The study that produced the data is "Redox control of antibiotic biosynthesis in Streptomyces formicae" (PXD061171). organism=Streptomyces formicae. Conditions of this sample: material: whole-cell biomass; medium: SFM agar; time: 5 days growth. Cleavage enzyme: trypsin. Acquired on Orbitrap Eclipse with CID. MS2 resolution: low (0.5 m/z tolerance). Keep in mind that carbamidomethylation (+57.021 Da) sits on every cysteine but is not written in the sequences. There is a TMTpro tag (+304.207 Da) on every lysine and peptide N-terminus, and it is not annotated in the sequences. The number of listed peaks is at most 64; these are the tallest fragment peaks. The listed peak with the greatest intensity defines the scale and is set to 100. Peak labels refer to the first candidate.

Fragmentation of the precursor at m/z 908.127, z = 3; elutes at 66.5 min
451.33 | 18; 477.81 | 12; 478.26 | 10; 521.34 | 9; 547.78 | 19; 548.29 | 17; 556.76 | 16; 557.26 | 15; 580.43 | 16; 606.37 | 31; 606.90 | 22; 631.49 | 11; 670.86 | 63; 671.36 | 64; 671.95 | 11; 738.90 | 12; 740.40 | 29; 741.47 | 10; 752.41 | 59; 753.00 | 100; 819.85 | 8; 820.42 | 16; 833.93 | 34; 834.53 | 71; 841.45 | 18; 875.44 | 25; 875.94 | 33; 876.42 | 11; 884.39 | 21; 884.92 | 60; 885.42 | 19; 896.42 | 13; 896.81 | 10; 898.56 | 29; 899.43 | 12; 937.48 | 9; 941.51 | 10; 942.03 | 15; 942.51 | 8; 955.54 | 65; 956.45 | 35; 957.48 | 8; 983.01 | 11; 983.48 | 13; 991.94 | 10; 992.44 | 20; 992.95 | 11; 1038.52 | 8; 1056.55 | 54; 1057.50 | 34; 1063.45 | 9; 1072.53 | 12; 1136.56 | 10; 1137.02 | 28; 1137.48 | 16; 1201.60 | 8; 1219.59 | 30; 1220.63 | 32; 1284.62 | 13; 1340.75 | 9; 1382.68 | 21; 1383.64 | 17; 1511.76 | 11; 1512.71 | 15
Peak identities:
451.33  y1
477.81  b7(2+)
521.34  b8(2+)
556.76  b9(2+)
580.43  y2
606.37  b10(2+)
631.49  b4
671.36  b11(2+)
740.40  y3
741.47  y3 M+1
752.41  b12(2+)
833.93  b13(2+)
841.45  y4
875.44  b14-H2O(2+)
884.39  b14(2+)
898.56  y5
899.43  y5 M+1
941.51  b16(2+)
955.54  y6
956.45  y6 M+1
983.01  b17-H2O(2+)
991.94  b17(2+)
1038.52  y7-H2O
1056.55  y7
1057.50  y7 M+1
1137.02  b19(2+)
1201.60  y8-H2O
1219.59  y8
1340.75  b11
1382.68  y9
1383.64  y9 M+1
1511.76  y10
Best candidate: GLGVHADSAVEYYTGGTCEK
Match confidence: 0.99
Other contenders: none close
Formula: C106[13C]14H186N26[15N]4O39S
Calculated mass: 2721.3565 Da
Bonds covered: 14 of 19
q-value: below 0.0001
Protein: Alpha-galactosidase (KY5_0888, A0A291Q335)
Residues: 597-616
Organism: Streptomyces formicae
Measured neutral mass: 2721.359 Da
Stretches of unproven order: G1-V4, H5-D7